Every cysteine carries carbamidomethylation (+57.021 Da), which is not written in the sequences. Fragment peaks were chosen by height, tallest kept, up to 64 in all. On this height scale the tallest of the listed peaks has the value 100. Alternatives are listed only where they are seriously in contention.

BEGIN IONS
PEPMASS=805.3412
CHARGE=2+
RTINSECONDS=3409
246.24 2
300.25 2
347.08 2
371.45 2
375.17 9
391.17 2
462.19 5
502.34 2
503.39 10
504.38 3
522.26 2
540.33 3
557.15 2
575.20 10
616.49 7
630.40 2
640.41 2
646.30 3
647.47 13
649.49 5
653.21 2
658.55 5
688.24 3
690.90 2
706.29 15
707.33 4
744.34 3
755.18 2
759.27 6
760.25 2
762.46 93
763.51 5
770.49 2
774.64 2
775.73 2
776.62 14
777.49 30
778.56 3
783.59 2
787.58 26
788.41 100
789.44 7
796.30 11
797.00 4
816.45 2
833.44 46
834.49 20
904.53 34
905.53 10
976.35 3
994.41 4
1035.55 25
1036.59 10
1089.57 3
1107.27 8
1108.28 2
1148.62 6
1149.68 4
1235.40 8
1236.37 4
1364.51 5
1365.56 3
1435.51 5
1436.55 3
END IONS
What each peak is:
246.24 y2
375.17 y3
503.39 y4
616.49 y5
776.62 y6
833.44 y7
904.53 y8
1035.55 y9
1148.62 y10
391.17 b3
462.19 b4
575.20 b5
706.29 b6
777.49 b7
994.41 b9
1235.40 b11
1364.51 b12
1435.51 b13
688.24 b6-H2O
976.35 b9-H2O
1089.57 b10-H2O
796.30 p-H2O(2+)
504.38 y4 iso1
707.33 b6 iso1
778.56 b7 iso1
905.53 y8 iso1
1036.59 y9 iso1
1149.68 y10 iso1
1236.37 b11 iso1
1365.56 b12 iso1
1436.55 b13 iso1
Possible identities:
  DCDALMAGCLQEAR: 99%
PTMs: only the fixed ones
Formula: C62H104N20O24S3
Precursor mass error: -1.0 ppm
Matched intensity: 47%
Species: Mus musculus
Measured neutral mass: 1608.668 Da
Residues the ladder does not order: D1-D3

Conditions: organism=Mus musculus. Sample details: strain: TtT/GF; material: cultured cells; silac mix: vehicle (light) and SB431542 TGFβ receptor I inhibitor (heavy); fraction: fraction 1. The digesting enzyme was trypsin. Instrument: LTQ Orbitrap. The fragment scans are low resolution (about ±0.5 m/z).